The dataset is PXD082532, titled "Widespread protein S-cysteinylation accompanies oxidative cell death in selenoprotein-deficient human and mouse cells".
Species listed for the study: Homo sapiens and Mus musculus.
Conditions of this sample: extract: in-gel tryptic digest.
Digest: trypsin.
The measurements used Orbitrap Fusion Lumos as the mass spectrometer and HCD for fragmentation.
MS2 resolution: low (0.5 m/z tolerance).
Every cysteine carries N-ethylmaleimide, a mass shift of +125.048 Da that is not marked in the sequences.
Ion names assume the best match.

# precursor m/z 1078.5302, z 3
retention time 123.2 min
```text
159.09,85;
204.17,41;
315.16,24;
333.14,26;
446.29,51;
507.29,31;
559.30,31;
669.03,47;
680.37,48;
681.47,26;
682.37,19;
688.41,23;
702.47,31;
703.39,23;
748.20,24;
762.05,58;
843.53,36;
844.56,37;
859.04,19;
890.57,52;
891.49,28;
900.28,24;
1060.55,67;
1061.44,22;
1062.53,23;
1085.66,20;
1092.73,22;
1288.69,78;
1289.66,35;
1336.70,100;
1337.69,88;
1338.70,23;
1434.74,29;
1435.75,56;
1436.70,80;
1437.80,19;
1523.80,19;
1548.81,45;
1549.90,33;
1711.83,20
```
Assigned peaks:
1336.70 b12
1337.69 b12 M+1
159.09 immonium W
1288.69 y11
1060.55 y10
762.05 b13²⁺
1435.75 y12
890.57 b8
446.29 y4
680.37 b6
669.03 b12²⁺
1548.81 y13
204.17 y2
843.53 b14²⁺
1289.66 y11 M+1
1549.90 y13 M+1
559.30 y5
891.49 b8 M+1
333.14 y3
681.47 b6 M+1
900.28 b15²⁺
315.16 y3-H2O
688.41 y6
1062.53 y17-H2O²⁺
1092.73 b10
1061.44 y10 M+1
1711.83 y14
Possible peptides: {"RPVVVEPISDEDWYLFCGDTVEILEGK": "very high, 99%"}
Modified residues: only the fixed ones
Molecular formula: C147H221N33O47S
Matched intensity: 76%
Observed mass: 3232.569 Da
Stretches of unproven order: R1-E6, P7-I8, S9-D10, E11-D12, G18-V21, G26-K27